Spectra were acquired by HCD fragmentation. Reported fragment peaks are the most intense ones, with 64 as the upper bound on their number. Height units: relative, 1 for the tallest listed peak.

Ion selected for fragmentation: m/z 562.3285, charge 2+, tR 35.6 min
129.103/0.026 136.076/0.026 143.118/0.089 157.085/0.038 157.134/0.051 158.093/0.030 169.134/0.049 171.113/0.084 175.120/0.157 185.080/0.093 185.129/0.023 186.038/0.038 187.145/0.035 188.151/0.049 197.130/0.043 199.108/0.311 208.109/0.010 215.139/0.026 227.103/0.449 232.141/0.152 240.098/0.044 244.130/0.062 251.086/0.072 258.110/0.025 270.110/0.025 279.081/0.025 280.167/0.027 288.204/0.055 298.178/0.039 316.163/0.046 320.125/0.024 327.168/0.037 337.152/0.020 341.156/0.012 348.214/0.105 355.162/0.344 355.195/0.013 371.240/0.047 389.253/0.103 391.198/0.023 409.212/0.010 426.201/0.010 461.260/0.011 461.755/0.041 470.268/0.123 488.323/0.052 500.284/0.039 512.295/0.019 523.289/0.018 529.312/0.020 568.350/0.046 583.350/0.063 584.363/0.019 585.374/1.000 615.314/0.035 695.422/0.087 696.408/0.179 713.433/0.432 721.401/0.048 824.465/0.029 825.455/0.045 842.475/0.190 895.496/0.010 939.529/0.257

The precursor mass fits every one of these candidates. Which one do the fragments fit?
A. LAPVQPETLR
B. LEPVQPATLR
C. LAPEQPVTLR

C

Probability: 99%
Fragment annotation: 175.12 y_1; 288.20 y_2; 389.25 y_3; 488.32 y_4; 585.37 y_5; 713.43 y_6; 842.48 y_7; 939.53 y_8; 470.27 y_8²⁺; 185.13 b_2; 158.09 y_1-NH3; 371.24 y_3-H2O; 568.35 y_5-NH3; 695.42 y_6-H2O; 696.41 y_6-NH3; 348.21 y_6-H2O²⁺; 824.47 y_7-H2O; 825.46 y_7-NH3; 461.26 y_8-H2O²⁺; 461.76 y_8-NH3²⁺; 157.13 a_2; 169.13 int. PV-CO; 187.15 int. TL-CO; 197.13 int. PV; 199.11 int. PE-CO; 215.14 int. TL; 227.10 int. PE; 240.10 int. EQ-H2O; 258.11 int. EQ; 280.17 int. PVT-H2O; 298.18 int. PVT; 337.15 int. PEQ-H2O; 355.16 int. PEQ; 426.20 int. APEQ